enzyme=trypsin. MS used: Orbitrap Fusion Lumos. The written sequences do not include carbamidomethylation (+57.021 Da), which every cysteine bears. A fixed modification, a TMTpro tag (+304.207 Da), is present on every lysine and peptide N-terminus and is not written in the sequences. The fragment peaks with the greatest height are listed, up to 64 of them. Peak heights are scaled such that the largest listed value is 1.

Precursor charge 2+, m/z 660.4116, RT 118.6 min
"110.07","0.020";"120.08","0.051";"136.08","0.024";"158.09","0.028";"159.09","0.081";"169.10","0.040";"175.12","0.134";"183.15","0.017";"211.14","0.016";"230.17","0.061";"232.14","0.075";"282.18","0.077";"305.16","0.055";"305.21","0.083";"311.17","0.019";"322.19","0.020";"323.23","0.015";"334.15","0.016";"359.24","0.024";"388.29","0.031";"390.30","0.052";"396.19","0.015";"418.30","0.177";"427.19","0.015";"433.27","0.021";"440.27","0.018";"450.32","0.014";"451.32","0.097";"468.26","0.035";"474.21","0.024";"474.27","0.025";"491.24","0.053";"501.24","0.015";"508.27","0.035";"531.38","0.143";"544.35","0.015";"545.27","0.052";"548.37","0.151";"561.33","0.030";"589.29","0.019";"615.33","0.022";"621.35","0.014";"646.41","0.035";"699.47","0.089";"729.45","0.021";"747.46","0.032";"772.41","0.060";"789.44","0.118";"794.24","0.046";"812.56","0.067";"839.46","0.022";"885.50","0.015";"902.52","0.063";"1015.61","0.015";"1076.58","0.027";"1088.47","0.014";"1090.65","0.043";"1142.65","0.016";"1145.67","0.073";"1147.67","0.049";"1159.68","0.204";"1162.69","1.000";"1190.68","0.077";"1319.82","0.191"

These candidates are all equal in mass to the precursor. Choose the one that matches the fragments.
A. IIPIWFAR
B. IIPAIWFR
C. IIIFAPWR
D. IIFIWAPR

B
Match counts for b and y ions: 5 for A, 10 for B, 5 for C and 5 for D.

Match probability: 99%
Assigned peaks:
120.08 → immonium F
158.09 → y1-17
159.09 → immonium W
175.12 → y1
282.18 → int(IPA)
305.16 → y2-17
305.21 → intact tag
322.19 → y2
390.30 → a1
418.30 → b1
468.26 → int(PAIW)
491.24 → y3-17
508.27 → y3
531.38 → b2
615.33 → int(PAIWF)
621.35 → y4
699.47 → b4
772.41 → y6-17
789.44 → y6
812.56 → b5
885.50 → y7-17
902.52 → y7
1319.82 → precursor